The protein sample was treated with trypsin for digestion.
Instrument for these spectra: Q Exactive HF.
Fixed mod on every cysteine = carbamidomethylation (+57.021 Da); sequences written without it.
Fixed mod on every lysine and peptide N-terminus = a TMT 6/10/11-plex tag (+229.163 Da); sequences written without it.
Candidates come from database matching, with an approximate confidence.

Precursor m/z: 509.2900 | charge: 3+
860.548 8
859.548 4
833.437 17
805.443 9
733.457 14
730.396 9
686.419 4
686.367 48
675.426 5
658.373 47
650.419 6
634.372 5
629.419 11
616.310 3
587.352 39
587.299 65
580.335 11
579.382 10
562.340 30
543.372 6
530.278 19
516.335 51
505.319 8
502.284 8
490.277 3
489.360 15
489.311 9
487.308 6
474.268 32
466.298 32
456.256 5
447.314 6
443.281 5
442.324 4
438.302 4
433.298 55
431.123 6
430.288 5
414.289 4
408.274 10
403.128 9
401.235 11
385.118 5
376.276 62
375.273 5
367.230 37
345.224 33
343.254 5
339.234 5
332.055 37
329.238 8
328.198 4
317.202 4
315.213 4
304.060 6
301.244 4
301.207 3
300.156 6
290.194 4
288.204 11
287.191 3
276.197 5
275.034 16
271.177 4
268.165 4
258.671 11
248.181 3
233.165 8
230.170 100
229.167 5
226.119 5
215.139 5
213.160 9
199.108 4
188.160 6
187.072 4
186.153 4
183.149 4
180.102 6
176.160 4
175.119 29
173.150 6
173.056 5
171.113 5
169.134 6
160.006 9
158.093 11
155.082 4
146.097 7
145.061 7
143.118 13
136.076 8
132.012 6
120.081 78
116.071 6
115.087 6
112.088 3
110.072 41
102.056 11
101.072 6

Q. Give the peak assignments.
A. 376.276 = y1 +K; 433.298 = y2 +G; 580.335 = y3 +M[Oxidation]; 287.191 = b1 +G; 401.235 = b2 +N; 530.278 = b3 +E; 587.299 = b4 +G; 686.367 = b5 +V; 833.437 = b6 +F; 516.335 = y3-CH4SO; 629.419 = y4-CH4SO; 490.277 = y7-NH3^2; 502.284 = a3; 658.373 = a5; 805.443 = a6; 102.056 = immonium E; 120.081 = immonium F; 230.170 = intact tag

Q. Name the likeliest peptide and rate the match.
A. GNEGVFIM[Oxidation]GK
Reliability: confident, 99%
Alternative assignments: -

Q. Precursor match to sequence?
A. Calc. m/z 509.2865, error +6.9 ppm.

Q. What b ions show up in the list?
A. b1, b2, b3, b4, b5 and b6.

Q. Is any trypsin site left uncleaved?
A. Zero missed sites.